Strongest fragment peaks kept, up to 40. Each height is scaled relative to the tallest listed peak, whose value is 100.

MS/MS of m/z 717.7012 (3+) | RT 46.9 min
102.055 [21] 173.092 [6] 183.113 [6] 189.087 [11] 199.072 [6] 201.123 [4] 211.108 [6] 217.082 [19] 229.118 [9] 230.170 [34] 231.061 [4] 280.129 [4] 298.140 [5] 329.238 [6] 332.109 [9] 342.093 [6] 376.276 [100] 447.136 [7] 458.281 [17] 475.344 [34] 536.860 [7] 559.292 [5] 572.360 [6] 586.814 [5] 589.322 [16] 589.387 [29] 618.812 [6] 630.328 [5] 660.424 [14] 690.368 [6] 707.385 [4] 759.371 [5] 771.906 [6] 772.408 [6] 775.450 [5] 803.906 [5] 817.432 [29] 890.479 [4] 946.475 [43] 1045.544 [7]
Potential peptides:
* (+229.16)-VEMEVEVSEDDANVK(+229.16)	0.99
Elemental formula: C85[13C]8H153N19[15N]2O34S | Precursor mass error: -0.0 ppm | Bonds covered: 12 of 14 | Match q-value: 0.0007 | Measured neutral mass: 2150.082 Da | Order not shown by the fragments: E4-V5, S8-E9
What each peak is: [(102.055, "immonium E"), (189.087, "internal-SE-CO"), (199.072, "internal-SE-H2O"), (201.123, "internal-EV-CO"), (211.108, "internal-EV-H2O"), (217.082, "internal-SE"), (229.118, "internal-EV"), (230.170, "whole tag"), (231.061, "internal-DD"), (329.238, "b1"), (332.109, "internal-SED"), (376.276, "y1"), (447.136, "internal-SEDD"), (458.281, "b2"), (475.344, "y2"), (572.360, "y3-NH3"), (589.322, "b3"), (589.387, "y3"), (660.424, "y4"), (775.450, "y5"), (817.432, "b5"), (890.479, "y6"), (946.475, "b6"), (1045.544, "b7")]

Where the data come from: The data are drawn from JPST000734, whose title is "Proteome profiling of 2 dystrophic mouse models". The material is from Mus musculus. Experimental condition: strain: C57BL/6 background; material: tibialis anterior muscle; health: mixed: healthy and Duchenne muscular dystrophy models; multiplexed genotypes: wild type, mdx, mdx52 (3 mice each); fraction: IEF fraction 07. Proteins were subjected to digestion with trypsin. The peptide ions were fragmented by HCD; the mass spectrometer was Q Exactive.